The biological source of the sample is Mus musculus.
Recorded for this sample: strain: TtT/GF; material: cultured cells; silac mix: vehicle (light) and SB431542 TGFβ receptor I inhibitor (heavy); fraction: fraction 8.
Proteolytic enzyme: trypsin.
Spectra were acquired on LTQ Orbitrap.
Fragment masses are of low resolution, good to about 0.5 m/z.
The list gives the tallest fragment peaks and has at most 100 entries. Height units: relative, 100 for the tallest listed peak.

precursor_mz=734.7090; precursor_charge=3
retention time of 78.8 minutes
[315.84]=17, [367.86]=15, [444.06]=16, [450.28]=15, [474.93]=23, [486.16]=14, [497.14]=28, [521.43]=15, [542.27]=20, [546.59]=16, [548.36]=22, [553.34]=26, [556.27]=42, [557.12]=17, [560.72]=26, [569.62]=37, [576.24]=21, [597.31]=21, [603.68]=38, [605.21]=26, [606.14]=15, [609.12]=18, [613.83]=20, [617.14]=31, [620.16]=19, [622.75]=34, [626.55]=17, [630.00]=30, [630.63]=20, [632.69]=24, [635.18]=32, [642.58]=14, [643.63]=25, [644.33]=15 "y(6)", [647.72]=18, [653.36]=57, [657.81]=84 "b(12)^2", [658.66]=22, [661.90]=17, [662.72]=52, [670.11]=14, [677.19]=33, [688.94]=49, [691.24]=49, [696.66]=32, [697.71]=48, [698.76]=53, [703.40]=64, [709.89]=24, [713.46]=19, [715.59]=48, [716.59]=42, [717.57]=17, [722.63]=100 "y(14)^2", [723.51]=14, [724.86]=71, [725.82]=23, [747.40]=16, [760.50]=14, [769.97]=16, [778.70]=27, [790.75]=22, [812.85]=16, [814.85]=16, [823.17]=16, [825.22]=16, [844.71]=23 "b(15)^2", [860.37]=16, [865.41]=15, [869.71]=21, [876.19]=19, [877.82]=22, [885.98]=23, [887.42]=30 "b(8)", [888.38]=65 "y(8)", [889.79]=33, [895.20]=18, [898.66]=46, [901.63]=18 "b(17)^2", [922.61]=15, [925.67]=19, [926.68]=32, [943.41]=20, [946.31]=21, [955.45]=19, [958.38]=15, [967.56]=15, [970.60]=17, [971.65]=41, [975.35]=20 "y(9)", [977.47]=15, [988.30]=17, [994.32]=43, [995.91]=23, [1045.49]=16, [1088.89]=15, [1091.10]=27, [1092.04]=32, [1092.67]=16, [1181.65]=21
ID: YFHVVIAGPQDSPFEGGTFK[Label:13C(6)] [probable, 95%]
Elemental formula: C98[13C]6H146N24O29
Protein: Ubiquitin-conjugating enzyme E2 N (Ube2n, P61089)
Location: 34-53
Organism: Mus musculus
Neutral mass: 2201.105 Da